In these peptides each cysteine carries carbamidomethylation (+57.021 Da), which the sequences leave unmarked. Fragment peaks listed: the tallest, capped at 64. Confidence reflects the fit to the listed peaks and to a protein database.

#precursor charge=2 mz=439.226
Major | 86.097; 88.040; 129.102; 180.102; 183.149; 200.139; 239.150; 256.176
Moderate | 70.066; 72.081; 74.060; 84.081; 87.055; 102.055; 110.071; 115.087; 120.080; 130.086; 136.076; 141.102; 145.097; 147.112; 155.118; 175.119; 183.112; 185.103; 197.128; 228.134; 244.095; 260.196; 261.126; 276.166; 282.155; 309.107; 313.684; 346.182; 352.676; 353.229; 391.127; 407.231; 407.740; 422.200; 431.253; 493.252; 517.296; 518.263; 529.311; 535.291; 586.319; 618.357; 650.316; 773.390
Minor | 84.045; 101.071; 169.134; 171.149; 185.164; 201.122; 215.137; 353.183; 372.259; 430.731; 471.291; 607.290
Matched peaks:
immonium Q-NH3	84.045
immonium K-NH3	84.081
immonium L/I	86.097
a1	87.055
immonium D	88.040
immonium Q	101.071
y1-H2O	129.102
y1-NH3	130.086
y1	147.112
a2	200.139
b2	228.134
y2	260.196
int. DQM(+15.99)	391.127
y3	407.231
y4-CH4SO	471.291
y4-NH3	518.263
y4	535.291
y5-CH4SO	586.319
y5	650.316
Proposed sequence: NLDQM(+15.99)LK - almost certain, 99%
Mods: oxidation on M5
Elemental formula: C36H64N10O13S
Monoisotopic mass: 876.4375 Da
Share of listed intensity explained: 44%
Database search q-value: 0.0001

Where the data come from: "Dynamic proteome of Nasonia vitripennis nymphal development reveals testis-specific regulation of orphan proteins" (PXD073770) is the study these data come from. The sample was sourced from Nasonia vitripennis. Protease used: trypsin. Which instrument? Q Exactive HF.